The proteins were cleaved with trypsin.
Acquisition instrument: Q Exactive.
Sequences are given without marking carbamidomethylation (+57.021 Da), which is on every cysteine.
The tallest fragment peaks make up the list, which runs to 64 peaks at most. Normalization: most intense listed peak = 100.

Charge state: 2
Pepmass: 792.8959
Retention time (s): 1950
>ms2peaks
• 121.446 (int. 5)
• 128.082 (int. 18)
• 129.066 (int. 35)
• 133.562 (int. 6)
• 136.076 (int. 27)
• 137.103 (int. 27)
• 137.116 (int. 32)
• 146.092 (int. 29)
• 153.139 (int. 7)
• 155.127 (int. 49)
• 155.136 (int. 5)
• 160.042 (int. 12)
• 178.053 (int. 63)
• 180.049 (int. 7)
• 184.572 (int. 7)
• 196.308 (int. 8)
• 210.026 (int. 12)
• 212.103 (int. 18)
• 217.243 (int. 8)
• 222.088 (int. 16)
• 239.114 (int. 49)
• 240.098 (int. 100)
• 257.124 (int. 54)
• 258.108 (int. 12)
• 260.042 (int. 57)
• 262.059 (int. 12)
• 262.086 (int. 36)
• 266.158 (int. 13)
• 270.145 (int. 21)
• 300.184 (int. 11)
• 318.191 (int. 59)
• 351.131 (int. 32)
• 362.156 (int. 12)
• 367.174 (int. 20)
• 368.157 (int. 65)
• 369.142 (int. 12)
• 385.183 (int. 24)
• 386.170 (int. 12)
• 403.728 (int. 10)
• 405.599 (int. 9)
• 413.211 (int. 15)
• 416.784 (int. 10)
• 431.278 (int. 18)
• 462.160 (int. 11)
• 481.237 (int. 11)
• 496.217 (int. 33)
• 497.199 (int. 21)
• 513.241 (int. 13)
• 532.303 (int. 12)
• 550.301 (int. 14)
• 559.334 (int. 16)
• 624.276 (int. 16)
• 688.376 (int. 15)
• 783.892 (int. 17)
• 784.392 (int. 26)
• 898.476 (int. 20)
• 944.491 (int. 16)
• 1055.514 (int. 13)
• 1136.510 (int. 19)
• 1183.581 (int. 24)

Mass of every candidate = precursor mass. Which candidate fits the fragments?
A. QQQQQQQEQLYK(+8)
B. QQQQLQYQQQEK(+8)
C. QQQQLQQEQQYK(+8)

Pick A, QQQQQQQEQLYK(+8). Matches among the b and y ions: 9 for A, 4 for B and 5 for C.

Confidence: secure
Peak labels: 136.076 is Imm-Y | 137.116 is y1-H2O | 155.127 is y1 | 239.114 is b2-H2O | 240.098 is b2-NH3 | 257.124 is b2 | 258.108 is internal-QE | 318.191 is y2 | 367.174 is b3-H2O | 368.157 is b3-NH3 | 385.183 is b3 | 386.170 is internal-QQE | 431.278 is y3 | 496.217 is b4-NH3 | 513.241 is b4 | 559.334 is y4 | 624.276 is b5-NH3 | 688.376 is y5 | 783.892 is p-H2O^2+ | 784.392 is p-H2O^2+ M+1 | 944.491 is y7 | 1136.510 is b9-H2O | 1183.581 is y9-NH3